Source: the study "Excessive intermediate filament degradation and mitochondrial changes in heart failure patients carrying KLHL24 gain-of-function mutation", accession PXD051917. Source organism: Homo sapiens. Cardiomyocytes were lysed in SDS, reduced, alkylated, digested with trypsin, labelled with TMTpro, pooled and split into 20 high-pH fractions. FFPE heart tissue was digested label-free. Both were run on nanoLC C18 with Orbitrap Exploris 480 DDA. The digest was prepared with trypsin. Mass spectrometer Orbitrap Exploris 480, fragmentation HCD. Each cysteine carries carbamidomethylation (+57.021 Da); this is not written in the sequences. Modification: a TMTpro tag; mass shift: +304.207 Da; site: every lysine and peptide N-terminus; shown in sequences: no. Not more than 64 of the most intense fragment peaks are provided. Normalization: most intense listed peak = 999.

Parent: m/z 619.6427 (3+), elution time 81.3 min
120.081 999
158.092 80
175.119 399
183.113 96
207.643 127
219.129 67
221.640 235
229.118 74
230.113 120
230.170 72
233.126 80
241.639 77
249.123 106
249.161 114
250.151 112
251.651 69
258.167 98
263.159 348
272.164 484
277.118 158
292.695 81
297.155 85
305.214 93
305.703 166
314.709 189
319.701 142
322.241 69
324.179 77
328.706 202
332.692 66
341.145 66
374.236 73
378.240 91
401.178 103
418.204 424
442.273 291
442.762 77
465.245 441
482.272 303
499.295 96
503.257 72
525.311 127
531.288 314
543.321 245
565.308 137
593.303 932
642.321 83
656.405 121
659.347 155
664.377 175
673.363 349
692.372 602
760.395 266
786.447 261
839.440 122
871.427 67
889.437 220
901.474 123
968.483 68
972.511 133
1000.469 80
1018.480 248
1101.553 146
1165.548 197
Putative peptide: CQVFEETQIGGER
Certainty: very strong, 99%
Modifications: only the fixed ones
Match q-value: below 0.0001
Source protein: T-complex protein 1 subunit eta (CCT7, Q99832)
Location: 345-357
Protein's organism: Homo sapiens
Observed mass: 1855.906 Da
Peaks accounted for:
175.119  y1
418.204  y4
531.288  y5
659.347  y6
760.395  y7
889.437  y8
1018.480  y9
1165.548  y10
465.245  b1
593.303  b2
692.372  b3
839.440  b4
968.483  b5
158.092  y1-NH3
401.178  y4-NH3
642.321  y6-NH3
871.427  y8-H2O
1000.469  y9-H2O
565.308  a2
664.377  a3
230.113  internal-TQ
249.123  internal-FE-CO
277.118  internal-FE
120.081  immonium F
305.214  cleaved tag
Probably mixed in: HTLVEADIGIQAER (3+, m/z 619.34): y4 503.257, b2 543.321, b3 656.405, y6 673.363, y7 786.447, y8 901.474, y9 972.511, y10 1101.553